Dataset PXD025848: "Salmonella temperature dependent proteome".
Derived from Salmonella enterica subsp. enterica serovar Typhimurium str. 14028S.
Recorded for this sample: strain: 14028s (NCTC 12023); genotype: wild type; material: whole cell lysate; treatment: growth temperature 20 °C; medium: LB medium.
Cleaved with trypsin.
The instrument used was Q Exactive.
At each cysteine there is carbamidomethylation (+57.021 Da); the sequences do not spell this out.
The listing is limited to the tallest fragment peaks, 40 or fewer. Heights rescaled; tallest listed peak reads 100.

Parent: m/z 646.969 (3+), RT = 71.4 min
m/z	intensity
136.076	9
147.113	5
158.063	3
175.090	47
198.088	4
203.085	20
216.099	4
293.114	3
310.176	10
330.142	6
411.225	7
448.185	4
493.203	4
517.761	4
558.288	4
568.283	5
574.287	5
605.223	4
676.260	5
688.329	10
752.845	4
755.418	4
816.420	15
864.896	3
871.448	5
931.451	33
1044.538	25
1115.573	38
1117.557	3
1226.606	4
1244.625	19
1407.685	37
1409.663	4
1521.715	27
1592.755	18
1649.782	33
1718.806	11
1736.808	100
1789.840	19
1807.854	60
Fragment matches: 136.076 -> Y immonium; 147.113 -> y1; 175.090 -> a2; 198.088 -> int. ASG-H2O; 203.085 -> b2; 216.099 -> int. ASG; 293.114 -> int. YE; 310.176 -> y2; 330.142 -> int. SGAN; 411.225 -> y3; 558.288 -> y9 2+; 574.287 -> y4; 688.329 -> y5; 752.845 -> y12-NH3 2+; 816.420 -> y6; 931.451 -> y7; 1044.538 -> y8; 1115.573 -> y9; 1226.606 -> y10-H2O; 1244.625 -> y10; 1407.685 -> y11; 1521.715 -> y12; 1592.755 -> y13; 1649.782 -> y14; 1718.806 -> y15-H2O; 1736.808 -> y15; 1789.840 -> y16-H2O; 1807.854 -> y16
Top hit: MASGANYEAIDKNYTYK
Certainty: 0.50
Runners-up: MASGANYEALDKNYTYK (0.50)